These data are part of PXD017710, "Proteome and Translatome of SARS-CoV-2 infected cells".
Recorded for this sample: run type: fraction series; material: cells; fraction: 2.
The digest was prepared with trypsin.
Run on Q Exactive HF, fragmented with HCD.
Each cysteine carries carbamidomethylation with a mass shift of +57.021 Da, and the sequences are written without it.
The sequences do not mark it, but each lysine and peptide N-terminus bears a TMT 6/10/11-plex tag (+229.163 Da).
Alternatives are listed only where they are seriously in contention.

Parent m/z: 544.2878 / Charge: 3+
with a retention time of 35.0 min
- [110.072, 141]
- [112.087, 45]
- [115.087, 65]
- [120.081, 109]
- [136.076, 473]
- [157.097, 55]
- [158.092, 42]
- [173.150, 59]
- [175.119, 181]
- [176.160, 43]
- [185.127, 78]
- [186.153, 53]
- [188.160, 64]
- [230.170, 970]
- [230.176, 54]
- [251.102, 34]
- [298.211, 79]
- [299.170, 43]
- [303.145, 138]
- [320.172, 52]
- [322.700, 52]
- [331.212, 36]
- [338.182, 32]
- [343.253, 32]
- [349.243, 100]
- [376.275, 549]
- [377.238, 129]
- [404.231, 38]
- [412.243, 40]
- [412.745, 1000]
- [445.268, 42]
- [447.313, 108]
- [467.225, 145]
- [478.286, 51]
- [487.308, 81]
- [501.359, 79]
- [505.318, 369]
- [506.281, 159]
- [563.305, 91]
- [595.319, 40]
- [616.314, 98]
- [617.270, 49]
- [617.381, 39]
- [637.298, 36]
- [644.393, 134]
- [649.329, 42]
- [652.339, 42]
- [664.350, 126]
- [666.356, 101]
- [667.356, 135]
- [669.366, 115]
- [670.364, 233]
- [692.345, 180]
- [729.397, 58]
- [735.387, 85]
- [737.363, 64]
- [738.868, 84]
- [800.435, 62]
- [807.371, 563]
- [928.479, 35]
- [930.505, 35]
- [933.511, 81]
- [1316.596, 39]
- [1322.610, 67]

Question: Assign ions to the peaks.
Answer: 376.28 -> y1, 505.32 -> y2, 331.21 -> y3 2+, 412.75 -> y4 2+, 377.24 -> b1, 506.28 -> b2, 563.31 -> b3, 692.35 -> b4, 807.37 -> b5, 487.31 -> y2-H2O, 644.39 -> y3-NH3, 322.70 -> y3-NH3 2+, 404.23 -> y4-NH3 2+, 349.24 -> a1, 478.29 -> a2, 664.35 -> a4, 320.17 -> internal-YR, 112.09 -> Imm-R-NH3, 120.08 -> Imm-F, 136.08 -> Imm-Y, 230.17 -> whole tag

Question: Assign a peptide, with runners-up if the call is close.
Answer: FEGEDYREK
P(correct): 0.99

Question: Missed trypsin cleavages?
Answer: 1, C-terminal to R7.

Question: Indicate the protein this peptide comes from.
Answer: SWI/SNF-related matrix-associated actin-dependent regulator of chromatin subfamily A member 5 (SMARCA5, O60264), residues 714 to 722 (not unique: other genes encoding it, 1).

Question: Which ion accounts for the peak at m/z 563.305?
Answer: The ion b3 gives the peak at m/z 563.305; it corresponds to the first 3 residues (FEG), charge 1+.

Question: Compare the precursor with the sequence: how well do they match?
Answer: With a calculated m/z of 544.2874, the error comes to +0.7 ppm.